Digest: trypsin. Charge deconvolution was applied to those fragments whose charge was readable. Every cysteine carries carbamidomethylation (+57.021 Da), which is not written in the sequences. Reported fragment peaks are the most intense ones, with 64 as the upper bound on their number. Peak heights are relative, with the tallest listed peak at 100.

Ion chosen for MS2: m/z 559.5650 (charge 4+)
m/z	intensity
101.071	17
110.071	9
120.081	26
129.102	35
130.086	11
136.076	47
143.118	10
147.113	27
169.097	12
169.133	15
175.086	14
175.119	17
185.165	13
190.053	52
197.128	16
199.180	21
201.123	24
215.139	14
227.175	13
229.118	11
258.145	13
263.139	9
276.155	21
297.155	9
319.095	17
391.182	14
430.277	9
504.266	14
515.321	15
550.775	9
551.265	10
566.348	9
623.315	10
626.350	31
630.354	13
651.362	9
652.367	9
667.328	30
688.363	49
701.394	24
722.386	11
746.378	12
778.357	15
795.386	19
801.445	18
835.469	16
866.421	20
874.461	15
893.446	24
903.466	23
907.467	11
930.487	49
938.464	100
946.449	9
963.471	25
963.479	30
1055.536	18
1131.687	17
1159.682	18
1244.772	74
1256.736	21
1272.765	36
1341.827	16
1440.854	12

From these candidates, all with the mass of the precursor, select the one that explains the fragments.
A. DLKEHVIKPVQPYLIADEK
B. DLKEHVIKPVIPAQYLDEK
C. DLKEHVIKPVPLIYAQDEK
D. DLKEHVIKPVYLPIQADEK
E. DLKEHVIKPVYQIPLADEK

The answer is DLKEHVIKPVIPAQYLDEK, option B. Ion types: b and y; matched: 8 for A, 15 for B, 10 for C, 8 for D and 8 for E.

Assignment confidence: secure
Peak assignments:
- 101.07: imm. Q
- 110.07: imm. H
- 129.10: y1-H2O
- 130.09: y1-NH3
- 136.08: imm. Y
- 147.11: y1
- 201.12: a2
- 229.12: b2
- 258.15: y2-H2O
- 276.16: y2
- 297.16: int. PAQ
- 391.18: y3
- 504.27: y4
- 623.32: b5
- 667.33: y5
- 722.39: b6
- 778.36: y6-NH3
- 795.39: y6
- 835.47: b7
- 866.42: y7
- 946.45: y8-NH3
- 963.48: y8
- 1131.69: a10
- 1159.68: b10
- 1244.77: a11
- 1272.77: b11
- 1440.85: b13